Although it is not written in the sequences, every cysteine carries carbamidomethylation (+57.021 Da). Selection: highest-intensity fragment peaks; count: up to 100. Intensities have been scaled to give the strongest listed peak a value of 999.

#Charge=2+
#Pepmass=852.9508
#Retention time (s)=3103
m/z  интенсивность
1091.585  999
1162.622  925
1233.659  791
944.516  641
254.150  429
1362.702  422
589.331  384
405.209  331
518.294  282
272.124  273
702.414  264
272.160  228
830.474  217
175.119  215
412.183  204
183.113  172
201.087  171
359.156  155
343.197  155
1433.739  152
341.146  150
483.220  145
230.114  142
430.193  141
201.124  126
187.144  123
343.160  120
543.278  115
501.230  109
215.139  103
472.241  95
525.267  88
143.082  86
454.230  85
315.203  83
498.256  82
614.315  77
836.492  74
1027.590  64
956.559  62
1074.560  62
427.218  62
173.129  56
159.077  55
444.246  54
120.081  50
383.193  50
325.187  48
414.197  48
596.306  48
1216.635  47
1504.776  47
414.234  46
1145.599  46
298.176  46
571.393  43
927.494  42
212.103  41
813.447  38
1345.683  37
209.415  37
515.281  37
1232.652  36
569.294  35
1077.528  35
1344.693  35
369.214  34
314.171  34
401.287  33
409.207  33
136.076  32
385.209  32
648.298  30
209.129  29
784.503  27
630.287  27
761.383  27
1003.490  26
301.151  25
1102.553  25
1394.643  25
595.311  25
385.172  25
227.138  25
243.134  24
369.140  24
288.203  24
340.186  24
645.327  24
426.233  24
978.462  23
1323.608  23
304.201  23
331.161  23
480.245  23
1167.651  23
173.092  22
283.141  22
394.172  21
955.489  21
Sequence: LSAAEAAFNQLALTER
Probability: 0.99
Elemental formula: C74H121N21O25
Calculated mass: 1703.8842 Da
Bond coverage: 13 of 15
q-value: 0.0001
Protein match: Protein FLAP1 homolog A (flpA, P74433)
Residues: 209-224
Taxon: Synechocystis sp.
Observed mass: 1703.887 Da
Residues the ladder does not order: L1-S2, T14-E15
Fragment assignments: 175.119: y1 | 405.209: y3 | 518.294: y4 | 589.331: y5 | 702.414: y6 | 830.474: y7 | 944.516: y8 | 1091.585: y9 | 1162.622: y10 | 1233.659: y11 | 1362.702: y12 | 1433.739: y13 | 1504.776: y14 | 201.124: b2 | 272.160: b3 | 343.197: b4 | 472.241: b5 | 543.278: b6 | 614.315: b7 | 761.383: b8 | 1003.490: b10 | 813.447: y7-17 | 927.494: y8-17 | 1074.560: y9-17 | 1145.599: y10-17 | 1216.635: y11-17 | 1344.693: y12-18 | 1345.683: y12-17 | 183.113: b2-18 | 254.150: b3-18 | 325.187: b4-18 | 454.230: b5-18 | 525.267: b6-18 | 596.306: b7-18 | 173.129: a2 | 315.203: a4 | 444.246: a5 | 515.281: a6 | 143.082: internal-AA | 159.077: internal-SA | 173.092: internal-AE-28 | 187.144: internal-LT-28 | 201.087: internal-AE | 212.103: internal-SAA-18 | 215.139: internal-LT | 230.114: internal-SAA | 272.124: internal-AAE | 343.160: internal-AAEA | 359.156: internal-SAAE | 120.081: Imm-F

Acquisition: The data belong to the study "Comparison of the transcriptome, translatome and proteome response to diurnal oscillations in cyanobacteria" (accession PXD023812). The specimen is from Synechocystis sp. PCC 6803 substr. GT-I. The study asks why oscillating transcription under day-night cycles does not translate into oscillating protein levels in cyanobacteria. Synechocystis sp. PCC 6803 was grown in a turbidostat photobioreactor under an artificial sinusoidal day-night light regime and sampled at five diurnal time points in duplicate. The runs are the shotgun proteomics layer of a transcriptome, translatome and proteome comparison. The digestion used trypsin. Acquisition details: instrument Q Exactive HF, fragmentation HCD.